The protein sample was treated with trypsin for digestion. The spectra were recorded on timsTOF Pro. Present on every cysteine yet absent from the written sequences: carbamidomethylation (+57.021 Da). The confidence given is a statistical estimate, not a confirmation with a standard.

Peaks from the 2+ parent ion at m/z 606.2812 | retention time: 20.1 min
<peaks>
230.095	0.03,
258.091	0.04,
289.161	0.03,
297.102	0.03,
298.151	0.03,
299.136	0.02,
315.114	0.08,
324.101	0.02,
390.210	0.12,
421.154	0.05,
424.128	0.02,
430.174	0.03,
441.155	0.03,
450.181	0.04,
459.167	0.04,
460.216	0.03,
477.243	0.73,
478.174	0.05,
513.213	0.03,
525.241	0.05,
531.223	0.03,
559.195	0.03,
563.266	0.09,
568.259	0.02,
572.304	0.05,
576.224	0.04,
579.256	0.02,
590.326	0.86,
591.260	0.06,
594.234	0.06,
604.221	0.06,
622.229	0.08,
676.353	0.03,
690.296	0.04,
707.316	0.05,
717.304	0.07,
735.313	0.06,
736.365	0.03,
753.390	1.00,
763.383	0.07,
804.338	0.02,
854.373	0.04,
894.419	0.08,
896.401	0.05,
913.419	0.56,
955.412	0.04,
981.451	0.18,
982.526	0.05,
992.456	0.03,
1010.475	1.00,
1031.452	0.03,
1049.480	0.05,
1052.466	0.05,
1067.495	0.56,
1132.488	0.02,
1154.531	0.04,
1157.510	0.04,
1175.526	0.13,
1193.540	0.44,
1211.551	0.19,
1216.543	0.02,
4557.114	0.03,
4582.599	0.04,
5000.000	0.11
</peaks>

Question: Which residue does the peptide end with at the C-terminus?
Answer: It is arginine (R).

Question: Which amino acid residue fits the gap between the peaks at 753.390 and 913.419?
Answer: Peak-to-peak difference 160.029; matches cysteine (C) with carbamidomethylation, residue mass 160.031.

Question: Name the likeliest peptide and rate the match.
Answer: GSGPCYLSTNR [near certain]

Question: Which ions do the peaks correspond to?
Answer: 230.095 (internal PC-CO); 258.091 (internal PC); 289.161 (y2); 299.136 (b4); 315.114 (internal GPC); 324.101 (internal CY); 390.210 (y3); 421.154 (internal PCY); 441.155 (b5-H2O); 459.167 (b5); 460.216 (y4-NH3); 477.243 (y4); 478.174 (internal GPCY); 525.241 (y9-H2O(2+)); 590.326 (y5); 594.234 (a6); 604.221 (b6-H2O); 622.229 (b6); 707.316 (a7); 717.304 (b7-H2O); 735.313 (b7); 736.365 (y6-NH3); 753.390 (y6); 804.338 (b8-H2O); 896.401 (y7-NH3); 913.419 (y7); 992.456 (y8-H2O); 1010.475 (y8); 1049.480 (y9-H2O); 1067.495 (y9); 1154.531 (y10); 1211.551 (prec)

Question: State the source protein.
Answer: RING-type domain-containing protein (XAT740_LOCUS41950, A0A815VMP8, Adineta ricciae), residues 284 to 294 (shared; other genes: 2).

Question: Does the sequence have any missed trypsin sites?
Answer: None present.

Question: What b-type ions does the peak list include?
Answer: b4, b5, b6 and b7.

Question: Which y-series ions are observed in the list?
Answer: y2, y3, y4, y5, y6, y7, y8, y9 and y10.